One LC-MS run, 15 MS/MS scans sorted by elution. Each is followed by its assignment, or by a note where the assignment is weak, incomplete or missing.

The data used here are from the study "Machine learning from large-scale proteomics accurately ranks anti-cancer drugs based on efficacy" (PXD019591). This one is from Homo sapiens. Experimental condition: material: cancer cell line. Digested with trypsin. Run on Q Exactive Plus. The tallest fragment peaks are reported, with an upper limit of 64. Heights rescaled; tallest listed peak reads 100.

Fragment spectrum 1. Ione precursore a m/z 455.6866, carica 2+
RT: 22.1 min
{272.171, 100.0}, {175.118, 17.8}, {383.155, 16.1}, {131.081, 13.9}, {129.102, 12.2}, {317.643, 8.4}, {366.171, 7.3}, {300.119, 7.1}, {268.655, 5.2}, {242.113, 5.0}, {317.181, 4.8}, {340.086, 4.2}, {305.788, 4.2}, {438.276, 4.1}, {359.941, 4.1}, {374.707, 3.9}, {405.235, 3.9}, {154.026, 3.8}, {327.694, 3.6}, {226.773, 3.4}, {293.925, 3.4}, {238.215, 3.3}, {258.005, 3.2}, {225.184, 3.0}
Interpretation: TGT(+79.97)PSDPR
Probability: 75%
Other possibilities: T(+79.97)GTPSDPR, probability 10%; other, probability 15%
Protein match: Catenin delta-1 (CTNND1, O60716); Organism: Homo sapiens
Peak assignments, assuming the first: a2 131.08 | y1 175.12 | b3-H3PO4 242.11 | y2 272.17 | internal-PSD 300.12 | b3 340.09

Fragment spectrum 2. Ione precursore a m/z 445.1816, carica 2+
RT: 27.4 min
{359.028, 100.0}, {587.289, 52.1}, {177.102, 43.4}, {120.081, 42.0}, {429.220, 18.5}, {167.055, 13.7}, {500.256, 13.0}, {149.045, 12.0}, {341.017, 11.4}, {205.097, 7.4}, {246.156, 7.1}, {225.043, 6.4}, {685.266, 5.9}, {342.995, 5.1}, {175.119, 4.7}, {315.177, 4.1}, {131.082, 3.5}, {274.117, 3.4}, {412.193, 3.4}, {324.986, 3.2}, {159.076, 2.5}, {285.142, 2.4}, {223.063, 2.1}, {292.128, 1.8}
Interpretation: GFSANS(+79.97)AR
Probability: 99%
Explained intensity: 57%
Peak assignments: imm F 120.08 | internal-SA-CO 131.08 | internal-SA 159.08 | y1 175.12 | a2 177.10 | b2 205.10 | y2 246.16 | b3-H2O 274.12 | b3 292.13 | y3-H3PO4 315.18 | y4-H3PO4 429.22 | y5-H3PO4 500.26 | y6-H3PO4 587.29 | y6 685.27

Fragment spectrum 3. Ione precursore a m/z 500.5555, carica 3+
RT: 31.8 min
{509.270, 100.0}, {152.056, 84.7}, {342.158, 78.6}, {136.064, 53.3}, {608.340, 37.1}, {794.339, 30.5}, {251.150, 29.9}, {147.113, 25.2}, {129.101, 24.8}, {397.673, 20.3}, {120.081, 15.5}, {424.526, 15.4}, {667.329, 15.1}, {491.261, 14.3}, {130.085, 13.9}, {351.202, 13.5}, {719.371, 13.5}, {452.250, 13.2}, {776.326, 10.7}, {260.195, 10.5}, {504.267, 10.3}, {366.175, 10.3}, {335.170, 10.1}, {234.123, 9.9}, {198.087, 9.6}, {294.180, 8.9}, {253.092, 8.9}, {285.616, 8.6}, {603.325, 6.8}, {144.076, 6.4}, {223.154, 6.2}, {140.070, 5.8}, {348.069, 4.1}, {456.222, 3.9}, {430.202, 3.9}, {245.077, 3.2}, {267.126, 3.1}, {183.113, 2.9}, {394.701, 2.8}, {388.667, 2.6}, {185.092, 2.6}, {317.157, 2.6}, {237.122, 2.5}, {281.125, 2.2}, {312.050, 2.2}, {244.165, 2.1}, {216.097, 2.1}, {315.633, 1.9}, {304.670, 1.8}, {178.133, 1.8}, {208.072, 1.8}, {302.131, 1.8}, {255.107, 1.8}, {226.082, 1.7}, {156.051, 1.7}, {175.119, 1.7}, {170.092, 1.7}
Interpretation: LHDS(+79.97)SGSQVGTGFK
Probability: 45%
Other possibilities: LHDSS(+79.97)GSQVGTGFK, probability 40%; LHDSSGS(+79.97)QVGTGFK, probability 15%
Protein match: E3 SUMO-protein ligase RanBP2 (RANBP2, P49792); Organism: Homo sapiens
Peak assignments, assuming the first: imm F 120.08 | y1-H2O 129.10 | y1-NH3 130.09 | y1 147.11 | internal-SQ-H2O 198.09 | internal-SQ 216.10 | a2 223.15 | b2 251.15 | internal-HD 253.09 | y2 294.18 | y6++ 304.67 | y3 351.20 | b3 366.18 | b8-H3PO4++ 397.67 | y4 452.25 | y5-H2O 491.26 | y5 509.27 | y6 608.34 | y7-NH3 719.37 | b8-H3PO4 794.34

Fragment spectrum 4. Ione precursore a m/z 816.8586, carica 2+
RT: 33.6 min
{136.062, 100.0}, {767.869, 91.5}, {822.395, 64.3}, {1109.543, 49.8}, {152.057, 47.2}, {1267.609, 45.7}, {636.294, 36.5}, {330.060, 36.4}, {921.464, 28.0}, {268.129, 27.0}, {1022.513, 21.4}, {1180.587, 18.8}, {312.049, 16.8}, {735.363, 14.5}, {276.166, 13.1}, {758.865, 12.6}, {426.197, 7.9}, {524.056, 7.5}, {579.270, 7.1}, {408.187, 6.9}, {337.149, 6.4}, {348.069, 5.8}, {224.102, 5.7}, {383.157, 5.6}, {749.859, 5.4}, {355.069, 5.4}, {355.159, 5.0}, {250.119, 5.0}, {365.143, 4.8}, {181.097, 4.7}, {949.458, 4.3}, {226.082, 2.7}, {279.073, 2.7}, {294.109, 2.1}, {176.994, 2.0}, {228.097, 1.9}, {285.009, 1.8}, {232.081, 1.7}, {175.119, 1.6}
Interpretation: T(+79.97)PSSASTVSVGSSETR
Probability: 99%
Explained intensity: 60%; Protein match: Tumor protein 63 (TP63, Q9H3D4); Organism: Homo sapiens
Peak assignments: y1 175.12 | b2-H3PO4 181.10 | b3-H3PO4 268.13 | y2 276.17 | b2 279.07 | b4-H3PO4 355.16 | b5-H3PO4 426.20 | y5 579.27 | y6 636.29 | y7 735.36 | precursor-H3PO4++ 767.87 | y8 822.40 | y9 921.46 | y10 1022.51 | y11 1109.54 | y12 1180.59 | y13 1267.61

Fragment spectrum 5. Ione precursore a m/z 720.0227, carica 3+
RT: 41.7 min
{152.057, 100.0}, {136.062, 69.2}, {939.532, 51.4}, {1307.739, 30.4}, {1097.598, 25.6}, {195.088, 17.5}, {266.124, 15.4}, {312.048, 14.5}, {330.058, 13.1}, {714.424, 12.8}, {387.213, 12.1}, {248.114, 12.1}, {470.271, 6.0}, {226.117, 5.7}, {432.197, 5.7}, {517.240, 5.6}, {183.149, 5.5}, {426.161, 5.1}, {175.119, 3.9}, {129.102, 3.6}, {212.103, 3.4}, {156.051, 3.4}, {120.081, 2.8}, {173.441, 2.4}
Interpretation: HGAPS(+79.97)PSHPISAPQAAAAAALR
Probability: 70%
Other possibilities: HGAPSPS(+79.97)HPISAPQAAAAAALR, probability 15%
Protein match: Nuclear pore complex protein Nup214 (NUP214, P35658); Organism: Homo sapiens
Peak assignments, assuming the first: y1 175.12 | b2 195.09 | internal-PQ 226.12 | b3-H2O 248.11 | b3 266.12 | b8++ 426.16 | b5-H3PO4 432.20 | y10++ 470.27 | y8 714.42 | y10 939.53 | y12 1097.60 | y14 1307.74

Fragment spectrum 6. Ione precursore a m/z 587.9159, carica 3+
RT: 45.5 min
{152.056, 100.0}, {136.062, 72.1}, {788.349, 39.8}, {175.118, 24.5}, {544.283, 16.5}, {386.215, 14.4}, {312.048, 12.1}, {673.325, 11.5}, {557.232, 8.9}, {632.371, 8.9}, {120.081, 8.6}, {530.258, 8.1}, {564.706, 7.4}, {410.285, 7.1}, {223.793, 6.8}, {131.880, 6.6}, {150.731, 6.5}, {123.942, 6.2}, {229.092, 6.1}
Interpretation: TS(+79.97)SFTEQLDEGTPNR
Probability: 30%
Other possibilities: TSS(+79.97)FTEQLDEGTPNR, probability 25%; T(+79.97)SSFTEQLDEGTPNR, probability 15%; TSSFT(+79.97)EQLDEGTPNR, probability 15%
Protein match: Golgin subfamily A member 4 (GOLGA4, Q13439); Organism: Homo sapiens
Peak assignments, assuming the first: imm F 120.08 | y1 175.12 | y3 386.22 | y5 544.28 | y6 673.33 | y7 788.35

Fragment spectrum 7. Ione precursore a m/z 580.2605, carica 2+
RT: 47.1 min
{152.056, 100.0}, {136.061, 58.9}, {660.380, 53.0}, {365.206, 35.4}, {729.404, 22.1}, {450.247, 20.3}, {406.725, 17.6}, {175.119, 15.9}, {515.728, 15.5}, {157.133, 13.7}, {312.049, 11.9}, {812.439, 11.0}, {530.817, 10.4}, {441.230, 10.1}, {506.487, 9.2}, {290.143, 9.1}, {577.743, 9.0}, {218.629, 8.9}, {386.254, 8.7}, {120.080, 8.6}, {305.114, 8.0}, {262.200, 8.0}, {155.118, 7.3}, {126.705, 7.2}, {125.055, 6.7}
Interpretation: SGSTS(+79.97)PLGFAR
Probability: 90%
Explained intensity: 32%; Protein match: Serine/threonine-protein kinase ULK1 (ULK1, O75385); Organism: Homo sapiens
Peak assignments: imm F 120.08 | y1 175.12 | y7-H3PO4++ 365.21 | y4 450.25 | y6 660.38 | y7-H3PO4 729.40

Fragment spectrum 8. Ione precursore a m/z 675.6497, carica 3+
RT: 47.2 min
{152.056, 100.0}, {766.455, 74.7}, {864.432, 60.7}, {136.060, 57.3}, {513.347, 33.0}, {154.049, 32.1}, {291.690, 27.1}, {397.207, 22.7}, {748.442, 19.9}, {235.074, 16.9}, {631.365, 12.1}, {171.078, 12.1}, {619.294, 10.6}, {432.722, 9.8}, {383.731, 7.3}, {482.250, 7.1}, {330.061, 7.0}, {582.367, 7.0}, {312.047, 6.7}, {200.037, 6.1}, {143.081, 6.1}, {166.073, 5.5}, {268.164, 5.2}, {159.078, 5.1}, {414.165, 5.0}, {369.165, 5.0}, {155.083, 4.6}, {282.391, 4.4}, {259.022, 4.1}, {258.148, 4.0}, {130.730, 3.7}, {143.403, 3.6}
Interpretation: SM(+15.99)GTGDTPGLEVPSS(+79.97)PLRK
Probability: 90%
Explained intensity: 50%; Protein match: Zinc finger C3HC-type protein 1 (ZC3HC1, Q86WB0); Organism: Homo sapiens
Peak assignments: internal-PG 155.08 | internal-GT 159.08 | b2 235.07 | internal-PGL 268.16 | y5-H3PO4++ 291.69 | y7-H3PO4++ 383.73 | internal-PGLE 397.21 | y7++ 432.72 | y8++ 482.25 | y4 513.35 | y5-H3PO4 582.37 | y12-H3PO4++ 631.37 | y7-H3PO4 766.46 | y7 864.43

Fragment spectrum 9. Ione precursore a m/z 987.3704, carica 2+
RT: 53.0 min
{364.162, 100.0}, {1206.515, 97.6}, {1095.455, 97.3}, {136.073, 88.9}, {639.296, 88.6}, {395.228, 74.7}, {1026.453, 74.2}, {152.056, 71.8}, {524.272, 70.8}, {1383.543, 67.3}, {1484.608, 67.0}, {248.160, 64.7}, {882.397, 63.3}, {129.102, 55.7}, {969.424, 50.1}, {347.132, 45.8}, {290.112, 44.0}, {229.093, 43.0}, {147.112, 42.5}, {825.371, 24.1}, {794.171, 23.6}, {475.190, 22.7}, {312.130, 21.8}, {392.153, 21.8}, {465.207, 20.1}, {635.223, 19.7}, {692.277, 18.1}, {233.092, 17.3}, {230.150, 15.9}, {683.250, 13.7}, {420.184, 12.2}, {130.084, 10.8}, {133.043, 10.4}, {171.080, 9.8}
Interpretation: GGGGYTC(+57.02)QS(+79.97)GSGWDEFTK
Probability: 98%
Explained intensity: 64%; Protein match: Desmoplakin (DSP, P15924); Organism: Homo sapiens
Peak assignments: y1-H2O 129.10 | y1-NH3 130.08 | imm C(cam) 133.04 | imm Y 136.07 | y1 147.11 | b4 229.09 | y2-H2O 230.15 | y2 248.16 | a5 364.16 | b5 392.15 | y3 395.23 | b6-H2O 475.19 | y4 524.27 | b7-H2O 635.22 | y5 639.30 | y6 825.37 | y7 882.40 | y8 969.42 | y9 1026.45 | y13-H3PO4 1484.61

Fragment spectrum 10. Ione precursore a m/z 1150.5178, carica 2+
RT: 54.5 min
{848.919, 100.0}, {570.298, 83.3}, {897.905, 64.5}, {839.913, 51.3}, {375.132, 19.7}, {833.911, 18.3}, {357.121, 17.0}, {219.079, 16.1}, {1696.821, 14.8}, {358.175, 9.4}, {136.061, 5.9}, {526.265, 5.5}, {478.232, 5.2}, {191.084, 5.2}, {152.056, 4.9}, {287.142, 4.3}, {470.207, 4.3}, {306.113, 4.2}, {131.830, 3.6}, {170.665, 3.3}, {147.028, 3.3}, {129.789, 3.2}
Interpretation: SMSSIPPYPASSLASSS(+79.97)PPGSGR
Probability: 35%
Other possibilities: SMSSIPPYPASSLAS(+79.97)SSPPGSGR, probability 15%; SMSSIPPYPASSLASS(+79.97)SPPGSGR, probability 5%; other, probability 45%
Peak assignments, assuming the first: a2 191.08 | b2 219.08 | b3 306.11 | internal-PPY 358.18 | b4-H2O 375.13 | internal-PPYPA 526.27 | y6 570.30 | y18-H3PO4++ 848.92 | y18++ 897.91 | y18-H3PO4 1696.82

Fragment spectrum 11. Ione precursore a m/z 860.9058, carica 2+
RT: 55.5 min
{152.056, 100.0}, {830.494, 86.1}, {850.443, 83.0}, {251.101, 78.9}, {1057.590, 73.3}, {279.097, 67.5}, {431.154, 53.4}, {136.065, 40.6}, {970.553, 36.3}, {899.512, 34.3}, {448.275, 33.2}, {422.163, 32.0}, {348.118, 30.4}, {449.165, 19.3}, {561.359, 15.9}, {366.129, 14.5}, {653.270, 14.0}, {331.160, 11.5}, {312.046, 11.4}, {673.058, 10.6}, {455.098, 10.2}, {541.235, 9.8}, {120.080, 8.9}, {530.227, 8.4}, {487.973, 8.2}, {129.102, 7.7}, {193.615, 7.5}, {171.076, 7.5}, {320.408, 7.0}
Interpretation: DYSTVSAS(+79.97)PTALSTLK
Probability: 99%
Explained intensity: 55%; Protein match: Rho guanine nucleotide exchange factor 5 (ARHGEF5, Q12774); Organism: Homo sapiens
Peak assignments: y1-H2O 129.10 | a2 251.10 | b2 279.10 | b3-H2O 348.12 | b3 366.13 | y4 448.28 | b4-H2O 449.17 | y5 561.36 | b6 653.27 | y8 830.49 | y9-H3PO4 899.51 | y10-H3PO4 970.55 | y11-H3PO4 1057.59

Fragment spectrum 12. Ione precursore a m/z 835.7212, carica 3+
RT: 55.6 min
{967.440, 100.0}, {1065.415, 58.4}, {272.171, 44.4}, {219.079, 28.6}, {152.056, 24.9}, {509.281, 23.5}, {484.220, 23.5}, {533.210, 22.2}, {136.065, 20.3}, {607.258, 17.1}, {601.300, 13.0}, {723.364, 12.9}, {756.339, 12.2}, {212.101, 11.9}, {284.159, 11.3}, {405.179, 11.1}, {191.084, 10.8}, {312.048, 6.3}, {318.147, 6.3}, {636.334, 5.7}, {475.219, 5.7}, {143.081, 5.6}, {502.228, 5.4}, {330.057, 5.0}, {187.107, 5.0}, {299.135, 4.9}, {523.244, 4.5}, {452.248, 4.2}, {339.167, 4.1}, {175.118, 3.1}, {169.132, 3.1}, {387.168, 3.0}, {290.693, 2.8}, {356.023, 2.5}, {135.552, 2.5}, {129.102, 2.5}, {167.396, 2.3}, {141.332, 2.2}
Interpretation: SMVSPVPSPTGTISVPNSC(+57.02)PAS(+79.97)PR
Probability: 90%
Explained intensity: 78%; Protein match: Forkhead box protein K1 (FOXK1, P85037); Organism: Homo sapiens
Peak assignments: y1 175.12 | internal-VS 187.11 | a2 191.08 | internal-PN 212.10 | b2 219.08 | y2 272.17 | internal-VSP 284.16 | internal-PNS 299.14 | b3 318.15 | b4-H2O 387.17 | b4 405.18 | b5-H2O 484.22 | b5 502.23 | y5-H3PO4 509.28 | y9++ 533.21 | b6 601.30 | y5 607.26 | y7-H3PO4 756.34 | y9-H3PO4 967.44 | y9 1065.42

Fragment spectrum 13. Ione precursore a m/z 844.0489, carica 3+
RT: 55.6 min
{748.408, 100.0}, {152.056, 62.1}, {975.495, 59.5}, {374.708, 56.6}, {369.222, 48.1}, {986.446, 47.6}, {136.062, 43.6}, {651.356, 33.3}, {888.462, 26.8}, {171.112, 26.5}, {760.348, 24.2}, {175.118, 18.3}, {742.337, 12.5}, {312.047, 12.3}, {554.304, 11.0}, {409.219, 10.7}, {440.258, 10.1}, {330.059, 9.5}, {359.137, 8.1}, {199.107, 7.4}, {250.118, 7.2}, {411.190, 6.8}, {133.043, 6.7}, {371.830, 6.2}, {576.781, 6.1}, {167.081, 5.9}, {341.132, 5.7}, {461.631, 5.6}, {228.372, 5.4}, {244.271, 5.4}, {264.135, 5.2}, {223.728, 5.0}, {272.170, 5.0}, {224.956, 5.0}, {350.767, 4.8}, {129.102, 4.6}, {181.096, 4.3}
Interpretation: TPPDTTFPEPTC(+57.02)LSAS(+79.97)PPNAPPR
Probability: 98%
Explained intensity: 72%; Protein match: Rho GTPase-activating protein 10 (ARHGAP10, A1A4S6); Organism: Homo sapiens
Peak assignments: imm C(cam) 133.04 | a2 171.11 | y1 175.12 | b2-H2O 181.10 | b2 199.11 | y2 272.17 | internal-PTC(+57.02) 359.14 | y3 369.22 | y7++ 374.71 | y8-H3PO4++ 409.22 | b4 411.19 | y4 440.26 | y5 554.30 | y6 651.36 | b7-H2O 742.34 | y7 748.41 | b7 760.35 | y9-H3PO4 888.46 | y10-H3PO4 975.50 | b9 986.45

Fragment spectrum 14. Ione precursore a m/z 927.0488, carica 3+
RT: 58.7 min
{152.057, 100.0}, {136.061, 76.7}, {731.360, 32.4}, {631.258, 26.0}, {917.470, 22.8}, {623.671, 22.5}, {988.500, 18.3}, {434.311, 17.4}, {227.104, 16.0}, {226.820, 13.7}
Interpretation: TDEDAVLMDGMTES(+79.97)DTASVNENGLGK
Probability: 30%
Other possibilities: TDEDAVLMDGMT(+79.97)ESDTASVNENGLGK, probability 20%; TDEDAVLMDGMTESDT(+79.97)ASVNENGLGK, probability 5%; other, probability 45%
Peak assignments, assuming the first: b6 631.26 | y7 731.36 | y9 917.47 | y10 988.50

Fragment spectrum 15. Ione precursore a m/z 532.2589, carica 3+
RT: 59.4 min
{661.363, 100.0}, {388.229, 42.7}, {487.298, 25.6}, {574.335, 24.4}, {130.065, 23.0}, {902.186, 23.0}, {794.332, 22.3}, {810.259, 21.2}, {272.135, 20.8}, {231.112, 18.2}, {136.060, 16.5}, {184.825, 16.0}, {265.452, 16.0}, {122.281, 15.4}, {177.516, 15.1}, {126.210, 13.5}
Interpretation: LQLS(+79.97)PWESSVVNR
Probability: 90%
Explained intensity: 52%; Protein match: Ensconsin (MAP7, Q14244); Organism: Homo sapiens
Peak assignments: y2-NH3 272.14 | y3 388.23 | y4 487.30 | y5 574.34 | y6 661.36